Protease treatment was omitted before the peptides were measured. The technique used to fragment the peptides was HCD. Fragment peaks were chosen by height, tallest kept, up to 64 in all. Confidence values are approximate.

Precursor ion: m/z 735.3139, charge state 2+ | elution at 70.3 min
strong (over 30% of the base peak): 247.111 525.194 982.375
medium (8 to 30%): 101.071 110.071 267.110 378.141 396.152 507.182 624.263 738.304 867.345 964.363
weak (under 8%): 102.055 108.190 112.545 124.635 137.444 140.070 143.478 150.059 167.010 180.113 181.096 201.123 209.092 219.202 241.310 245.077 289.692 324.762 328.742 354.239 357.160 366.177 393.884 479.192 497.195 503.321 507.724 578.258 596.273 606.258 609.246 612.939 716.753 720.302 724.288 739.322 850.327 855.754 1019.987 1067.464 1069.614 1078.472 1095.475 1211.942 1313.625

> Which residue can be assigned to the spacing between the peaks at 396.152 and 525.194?
They sit 129.042 apart, and that matches glutamate (E) (residue mass 129.043).

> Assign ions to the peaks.
  150.059 y1
  247.111 y2
  396.152 b3
  525.194 b4
  624.263 b5
  738.304 b6
  867.345 b7
  982.375 b8
  357.160 y3-H2O
  378.141 b3-H2O
  507.182 b4-H2O
  606.258 b5-H2O
  720.302 b6-H2O
  850.327 b7-NH3
  964.363 b8-H2O
  102.055 a1
  245.077 internal ED
  267.110 internal EH
  366.177 internal HEV
  101.071 Imm-Q
  110.071 Imm-H

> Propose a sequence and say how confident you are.
EEHEVNEDIQPM
Estimated probability: 0.99